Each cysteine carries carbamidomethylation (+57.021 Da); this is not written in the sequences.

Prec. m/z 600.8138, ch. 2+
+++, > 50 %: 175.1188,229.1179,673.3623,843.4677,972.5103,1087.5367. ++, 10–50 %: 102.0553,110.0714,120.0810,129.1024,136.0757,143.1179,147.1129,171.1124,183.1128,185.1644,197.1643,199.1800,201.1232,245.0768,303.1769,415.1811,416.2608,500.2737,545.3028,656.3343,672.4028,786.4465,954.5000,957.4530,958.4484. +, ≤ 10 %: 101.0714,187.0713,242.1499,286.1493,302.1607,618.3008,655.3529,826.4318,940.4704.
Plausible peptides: {"LDQ(+0.98)GLQELQR": "99%"}
Chemical formula: C50H85N15O19 | Calculated mass: 1199.6146 Da | Mass error: -1.3 ppm | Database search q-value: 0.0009 | From protein: Solute carrier family 22 member 12 (Slc22a12, Q8CFZ5) | Measured neutral mass: 1199.613 Da | Stretches of unproven order: none
Fragment annotation: 175.12 = y1+ | 303.18 = y2+ | 416.26 = y3+ | 545.30 = y4+ | 673.36 = y5+ | 786.45 = y6+ | 843.47 = y7+ | 972.51 = y8+ | 1087.54 = y9+ | 229.12 = b2+ | 415.18 = b4+ | 286.15 = y2-NH3+ | 655.35 = y5-H2O+ | 954.50 = y8-H2O+ | 201.12 = a2+ | 143.12 = internal GL-CO | 171.11 = internal GL | 187.07 = internal Q(+0.98)G | 242.15 = internal LQ | 245.08 = internal DQ(+0.98) | 101.07 = Q immonium | 102.06 = E immonium

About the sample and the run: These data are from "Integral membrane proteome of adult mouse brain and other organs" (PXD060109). Taxonomy: Mus musculus. Conditions of this sample: genotype: wild type; material: kidney; extract: integral membrane fraction (carbonate-extracted); time: adult. Peptides were generated by digestion with trypsin.